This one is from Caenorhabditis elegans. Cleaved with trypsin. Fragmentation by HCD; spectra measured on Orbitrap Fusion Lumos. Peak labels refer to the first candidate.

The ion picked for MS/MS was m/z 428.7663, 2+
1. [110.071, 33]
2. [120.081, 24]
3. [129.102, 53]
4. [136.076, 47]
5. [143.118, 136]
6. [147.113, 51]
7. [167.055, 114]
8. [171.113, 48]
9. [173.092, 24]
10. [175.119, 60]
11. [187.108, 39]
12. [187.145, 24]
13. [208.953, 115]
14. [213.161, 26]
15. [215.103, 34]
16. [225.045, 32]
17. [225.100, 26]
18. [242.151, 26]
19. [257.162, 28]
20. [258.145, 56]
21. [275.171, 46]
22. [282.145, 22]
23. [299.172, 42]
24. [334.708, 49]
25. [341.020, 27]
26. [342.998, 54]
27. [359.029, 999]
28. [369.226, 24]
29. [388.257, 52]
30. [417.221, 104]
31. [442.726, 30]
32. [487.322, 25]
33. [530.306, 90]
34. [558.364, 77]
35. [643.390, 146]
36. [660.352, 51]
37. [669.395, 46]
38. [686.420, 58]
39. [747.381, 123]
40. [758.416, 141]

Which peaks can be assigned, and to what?
129.102 -> y1-H2O+, 143.118 -> a2+, 147.113 -> y1+, 171.113 -> b2+, 257.162 -> y2-H2O+, 258.145 -> y2-NH3+, 275.171 -> y2+, 282.145 -> b3-NH3+, 299.172 -> b3+, 388.257 -> y3+, 487.322 -> y4+, 558.364 -> y5+, 669.395 -> y6-NH3+, 686.420 -> y6+

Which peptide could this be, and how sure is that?
GLQAVIQK
Est. probability: 99%

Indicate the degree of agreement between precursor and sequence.
By calculation the m/z is 428.7662, which means an error of +0.3 ppm.

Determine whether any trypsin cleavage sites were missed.
None present.

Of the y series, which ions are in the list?
y1, y2, y3, y4, y5 and y6.

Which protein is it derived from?
MPN domain-containing protein (CELE_F25H2.4, Q93568), residues 152 to 159.